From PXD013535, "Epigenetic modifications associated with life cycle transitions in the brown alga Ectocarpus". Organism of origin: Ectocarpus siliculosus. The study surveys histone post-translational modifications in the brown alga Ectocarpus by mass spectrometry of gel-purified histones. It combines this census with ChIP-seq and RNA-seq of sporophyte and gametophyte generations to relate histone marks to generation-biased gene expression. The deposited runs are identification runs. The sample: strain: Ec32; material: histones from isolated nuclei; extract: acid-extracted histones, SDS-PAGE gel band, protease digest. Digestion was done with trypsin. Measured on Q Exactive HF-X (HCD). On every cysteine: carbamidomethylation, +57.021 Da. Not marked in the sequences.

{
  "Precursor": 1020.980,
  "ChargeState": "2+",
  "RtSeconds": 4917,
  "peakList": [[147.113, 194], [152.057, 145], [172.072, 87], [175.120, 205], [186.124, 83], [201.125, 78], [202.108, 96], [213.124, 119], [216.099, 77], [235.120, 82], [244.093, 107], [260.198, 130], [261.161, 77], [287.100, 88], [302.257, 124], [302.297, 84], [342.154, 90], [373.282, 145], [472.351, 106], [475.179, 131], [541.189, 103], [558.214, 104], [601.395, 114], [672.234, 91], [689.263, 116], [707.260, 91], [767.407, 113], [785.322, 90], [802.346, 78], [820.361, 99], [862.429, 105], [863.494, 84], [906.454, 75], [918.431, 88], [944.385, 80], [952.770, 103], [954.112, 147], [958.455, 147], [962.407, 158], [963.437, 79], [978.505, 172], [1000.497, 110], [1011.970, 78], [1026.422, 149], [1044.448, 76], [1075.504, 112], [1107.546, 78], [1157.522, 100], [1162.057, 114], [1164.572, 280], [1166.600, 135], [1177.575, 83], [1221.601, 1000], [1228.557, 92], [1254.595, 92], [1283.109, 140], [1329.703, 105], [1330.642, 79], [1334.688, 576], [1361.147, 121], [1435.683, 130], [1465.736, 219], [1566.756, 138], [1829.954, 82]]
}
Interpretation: STNGDTMLGGEDFDEVLLK
Confidence in the match: confident
Share of listed intensity explained: 51%
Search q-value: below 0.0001
Source protein: Heat shock protein 70 (Hsp, D8LBY7)
Neutral mass: 2039.945 Da
Marked peaks: y1 = 147.11; y2 = 260.20; y3 = 373.28; y4 = 472.35; y5 = 601.40; y7 = 863.49; y8 = 978.51; y9 = 1107.55; y10 = 1164.57; y11 = 1221.60; y12 = 1334.69; y13 = 1465.74; y14 = 1566.76; b5 = 475.18; b7 = 707.26; b8 = 820.36; y17-NH3 2+ = 918.43; b6-H2O = 558.21; b7-H2O = 689.26; b8-H2O = 802.35; p-H2O 2+ = 1011.97; int NG = 172.07; int TN = 216.10; int GGE = 244.09; int NGD = 287.10